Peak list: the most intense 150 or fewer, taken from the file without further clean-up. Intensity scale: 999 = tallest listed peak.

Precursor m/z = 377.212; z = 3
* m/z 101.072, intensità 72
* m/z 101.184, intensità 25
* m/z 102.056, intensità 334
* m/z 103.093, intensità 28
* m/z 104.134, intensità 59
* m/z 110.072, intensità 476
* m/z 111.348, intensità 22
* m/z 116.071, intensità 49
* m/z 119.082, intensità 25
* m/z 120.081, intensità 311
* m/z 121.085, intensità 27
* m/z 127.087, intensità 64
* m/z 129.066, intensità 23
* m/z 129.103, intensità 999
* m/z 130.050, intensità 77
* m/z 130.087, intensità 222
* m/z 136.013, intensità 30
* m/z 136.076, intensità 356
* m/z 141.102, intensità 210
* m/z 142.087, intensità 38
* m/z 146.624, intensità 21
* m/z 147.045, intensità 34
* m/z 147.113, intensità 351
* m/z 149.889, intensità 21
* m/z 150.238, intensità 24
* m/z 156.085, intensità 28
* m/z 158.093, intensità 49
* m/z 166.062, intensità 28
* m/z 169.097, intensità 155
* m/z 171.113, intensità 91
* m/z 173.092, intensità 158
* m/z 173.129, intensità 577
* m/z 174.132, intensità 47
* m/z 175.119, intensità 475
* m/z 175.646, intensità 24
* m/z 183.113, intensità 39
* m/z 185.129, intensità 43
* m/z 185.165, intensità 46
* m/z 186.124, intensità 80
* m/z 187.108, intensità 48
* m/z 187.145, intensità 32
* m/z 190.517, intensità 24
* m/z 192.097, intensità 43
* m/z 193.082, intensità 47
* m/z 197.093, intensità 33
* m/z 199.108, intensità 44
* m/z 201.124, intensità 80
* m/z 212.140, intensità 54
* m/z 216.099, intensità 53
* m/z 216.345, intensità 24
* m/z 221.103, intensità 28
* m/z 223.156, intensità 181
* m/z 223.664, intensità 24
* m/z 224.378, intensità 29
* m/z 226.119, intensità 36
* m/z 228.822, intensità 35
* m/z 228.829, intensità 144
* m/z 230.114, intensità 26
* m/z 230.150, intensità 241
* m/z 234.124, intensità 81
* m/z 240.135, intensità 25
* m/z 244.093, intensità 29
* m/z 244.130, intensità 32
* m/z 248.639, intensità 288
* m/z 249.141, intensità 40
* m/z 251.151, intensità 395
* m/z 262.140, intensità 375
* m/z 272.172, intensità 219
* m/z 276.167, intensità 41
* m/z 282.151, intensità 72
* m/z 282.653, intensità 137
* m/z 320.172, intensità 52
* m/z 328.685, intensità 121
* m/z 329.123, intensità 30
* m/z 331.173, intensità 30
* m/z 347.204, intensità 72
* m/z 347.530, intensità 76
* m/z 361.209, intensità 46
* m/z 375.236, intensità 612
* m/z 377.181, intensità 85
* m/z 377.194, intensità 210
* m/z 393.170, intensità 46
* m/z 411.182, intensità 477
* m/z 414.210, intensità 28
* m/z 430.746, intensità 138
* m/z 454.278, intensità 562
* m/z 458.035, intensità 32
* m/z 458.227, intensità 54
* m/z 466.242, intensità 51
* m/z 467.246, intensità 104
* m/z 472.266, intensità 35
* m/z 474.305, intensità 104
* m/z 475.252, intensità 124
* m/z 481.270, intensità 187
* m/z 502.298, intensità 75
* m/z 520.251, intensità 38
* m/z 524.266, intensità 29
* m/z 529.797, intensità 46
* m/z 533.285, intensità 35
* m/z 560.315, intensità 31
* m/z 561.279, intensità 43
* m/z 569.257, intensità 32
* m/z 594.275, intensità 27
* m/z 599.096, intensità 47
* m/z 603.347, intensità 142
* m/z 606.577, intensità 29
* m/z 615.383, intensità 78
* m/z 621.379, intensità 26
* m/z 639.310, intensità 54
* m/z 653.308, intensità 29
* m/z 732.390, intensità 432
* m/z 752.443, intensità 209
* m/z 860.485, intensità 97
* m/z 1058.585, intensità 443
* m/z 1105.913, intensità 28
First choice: APTKEEVSLR [firm]
PTMs: none
Chemical formula: C48H84N14O17
Calculated monoisotopic mass: 1128.6139 Da
Backbone bonds with an ion: 8 of 9
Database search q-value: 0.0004
Source protein: Abnormal spindle-like microcephaly-associated protein homolog (Aspm, Q8CJ27)
Observed mass: 1128.614 Da
Order taken from the database: S8-L9
Fragment annotation: 175.119 = y1 | 375.236 = y3 | 474.305 = y4 | 603.347 = y5 | 732.390 = y6 | 860.485 = y7 | 430.746 = y7 2+ | 481.270 = y8 2+ | 1058.585 = y9 | 529.797 = y9 2+ | 169.097 = b2 | 158.093 = y1-NH3 | 472.266 = y8-H2O 2+ | 141.102 = a2 | 102.056 = imm. E

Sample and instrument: Sample species: Mus musculus. Cleavage enzyme: trypsin. Acquisition instrument: Q Exactive HF. Peaks come from MaxQuant's processed lists, in which most multiply charged fragments are given as 1+.